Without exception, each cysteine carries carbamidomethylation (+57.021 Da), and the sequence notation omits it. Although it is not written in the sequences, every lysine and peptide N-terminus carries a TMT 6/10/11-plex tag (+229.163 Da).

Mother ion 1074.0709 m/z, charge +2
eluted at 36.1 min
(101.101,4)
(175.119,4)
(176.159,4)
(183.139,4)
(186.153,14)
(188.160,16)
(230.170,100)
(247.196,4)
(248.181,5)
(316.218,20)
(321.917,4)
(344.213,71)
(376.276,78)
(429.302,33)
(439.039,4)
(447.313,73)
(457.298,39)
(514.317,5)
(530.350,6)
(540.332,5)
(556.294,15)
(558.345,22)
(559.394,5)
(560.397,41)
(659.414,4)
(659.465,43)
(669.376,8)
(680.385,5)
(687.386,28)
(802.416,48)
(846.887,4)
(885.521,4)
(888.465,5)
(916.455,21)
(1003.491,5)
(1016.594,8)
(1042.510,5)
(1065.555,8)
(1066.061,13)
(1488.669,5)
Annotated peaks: 230.170: whole tag | 376.276: y1 | 447.313: y2 | 344.213: b1 | 802.416: b5 | 659.465: y4 | 560.397: y3 | 457.298: b2 | 429.302: a2 | 687.386: b4 | 558.345: b3 | 916.455: b6 | 316.218: a1 | 1066.061: parent-NH3(2+)+i | 669.376: b4-H2O | 1016.594: y7 | 1065.555: parent-NH3(2+) | 530.350: a3 | 1003.491: b7 | 1488.669: b11 | 888.465: a6 | 540.332: b3-H2O | 885.521: y6-NH3
Candidate: NLTEDNSQNQDVIAK
Reliability: very strong
Competing matches: none in contention
Modifications: only the fixed ones | Molecular formula: C84[13C]8H153N23[15N]2O33 | Calculated mass: 2146.1272 Da | Explained intensity: 86% | Backbone bonds with an ion: 12 of 14 | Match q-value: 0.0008 | Protein: Ataxin-10 (Atxn10, P28658) | Protein positions: 424-438 | Species: Mus musculus | Measured neutral mass: 2146.127 Da

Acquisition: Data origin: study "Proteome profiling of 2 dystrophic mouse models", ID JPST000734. Species of origin: Mus musculus. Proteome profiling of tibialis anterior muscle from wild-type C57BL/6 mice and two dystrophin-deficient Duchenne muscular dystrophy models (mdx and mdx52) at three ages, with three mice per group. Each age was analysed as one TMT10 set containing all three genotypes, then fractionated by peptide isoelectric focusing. Digestion was done with trypsin. Acquisition details: instrument Q Exactive, fragmentation HCD.